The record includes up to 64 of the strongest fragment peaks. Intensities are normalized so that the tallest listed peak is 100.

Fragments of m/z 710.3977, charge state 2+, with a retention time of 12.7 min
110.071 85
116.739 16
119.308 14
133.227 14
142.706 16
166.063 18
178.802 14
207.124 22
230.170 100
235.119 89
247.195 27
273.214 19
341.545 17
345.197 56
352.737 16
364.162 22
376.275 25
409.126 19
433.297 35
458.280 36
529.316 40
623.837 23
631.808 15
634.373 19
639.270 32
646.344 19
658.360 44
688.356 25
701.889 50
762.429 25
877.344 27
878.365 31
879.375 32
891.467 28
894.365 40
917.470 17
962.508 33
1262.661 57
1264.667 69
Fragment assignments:
whole tag 230.170
b1 345.197
y1 376.275
y2 433.297
b2 458.280
b3 529.316
y4 634.373
b4 658.360
parent-17^2+ 701.889
y5 762.429
y6 891.467
y7 962.508
Candidate: (tmt)-DLAEQNSGK(tmt) 99%
Mods: a TMT 6/10/11-plex tag on the N-terminus and a TMT 6/10/11-plex tag on K9
Chemical formula: C54[13C]8H104N14[15N]2O21
Precursor mass error: +2.6 ppm
Matched intensity: 38%
Cleavages seen: 7 of 8
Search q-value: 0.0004
From protein: VWFA and cache domain-containing protein 1 (CACHD1, Q5VU97)
Residues: 399-407
Organism: Homo sapiens
Neutral mass: 1418.781 Da
Residues whose order the peaks leave open: N6-S7

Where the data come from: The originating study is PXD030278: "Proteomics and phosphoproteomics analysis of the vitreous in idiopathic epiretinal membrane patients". Taxonomy: Homo sapiens. Experimental condition: material: vitreous humor. Proteins were digested with trypsin. MS instrument: Orbitrap Exploris 480 | fragmentation: HCD.